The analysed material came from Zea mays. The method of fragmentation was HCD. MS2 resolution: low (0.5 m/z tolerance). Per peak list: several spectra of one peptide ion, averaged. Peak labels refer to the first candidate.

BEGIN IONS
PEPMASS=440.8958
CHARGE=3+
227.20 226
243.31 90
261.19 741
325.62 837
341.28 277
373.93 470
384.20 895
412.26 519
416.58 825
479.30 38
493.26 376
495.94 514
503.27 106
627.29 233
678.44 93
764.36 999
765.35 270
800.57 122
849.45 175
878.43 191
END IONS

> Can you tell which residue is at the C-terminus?
Lysine, written K.

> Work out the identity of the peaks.
y7 800.57
b3 +HMD 384.20
b4 2+ +H 261.19
b5 2+ +E 325.62
b6 +N 764.36
b8 2+ +IL 495.94
y2-NH3 243.31
b4-H2O 503.27
b6-H2O 2+ 373.93
b6 M+1 765.35

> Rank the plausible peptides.
HMDHENILALK, very high, 98%

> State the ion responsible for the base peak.
m/z 764.36 is identified as b6, representing the first 6 residues (HMDHEN), charge 1+.